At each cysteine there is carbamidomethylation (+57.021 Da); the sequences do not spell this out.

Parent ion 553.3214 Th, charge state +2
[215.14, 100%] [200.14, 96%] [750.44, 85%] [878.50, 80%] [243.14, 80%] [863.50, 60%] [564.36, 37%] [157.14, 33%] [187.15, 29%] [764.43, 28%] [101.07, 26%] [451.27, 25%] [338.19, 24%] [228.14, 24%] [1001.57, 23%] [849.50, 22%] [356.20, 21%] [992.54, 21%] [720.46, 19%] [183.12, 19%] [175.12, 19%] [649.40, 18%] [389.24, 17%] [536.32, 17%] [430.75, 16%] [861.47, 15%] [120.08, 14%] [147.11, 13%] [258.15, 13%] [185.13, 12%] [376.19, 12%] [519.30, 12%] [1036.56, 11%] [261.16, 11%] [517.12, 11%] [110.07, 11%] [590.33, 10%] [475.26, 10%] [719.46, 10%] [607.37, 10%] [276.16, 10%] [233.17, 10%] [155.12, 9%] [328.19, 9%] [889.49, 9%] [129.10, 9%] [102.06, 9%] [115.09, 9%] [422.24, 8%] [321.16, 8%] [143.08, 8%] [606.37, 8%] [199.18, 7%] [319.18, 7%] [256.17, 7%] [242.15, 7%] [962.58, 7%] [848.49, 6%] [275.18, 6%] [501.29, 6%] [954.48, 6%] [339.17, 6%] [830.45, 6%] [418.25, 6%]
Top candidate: NLQWLIYR
Probability: 99%
PTMs: none
Formula: C53H80N14O12
Calculated mass: 1104.6080 Da
Protein: Patatin-like phospholipase family protein (RAK27_17120, A0AAW9KE15)
Protein positions: 430-437
Protein's organism: Carnobacterium maltaromaticum
Annotation: a2+ (200.14); y5+ (750.44); y6+ (878.50); y4+ (564.36); imm Q (101.07); y3+ (451.27); y2+ (338.19); b2+ (228.14); b3+ (356.20); y1+ (175.12); y6-NH3+ (861.47); y2-NH3+ (321.16); b3-NH3+ (339.17)

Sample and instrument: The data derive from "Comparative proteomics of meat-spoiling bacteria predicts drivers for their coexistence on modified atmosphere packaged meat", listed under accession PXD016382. Conditions of this sample: material: bacterial cells; medium: meat simulation medium; time: exponential growth phase. Digestion: trypsin. MS/MS on Q Exactive HF-X, fragmentation by HCD.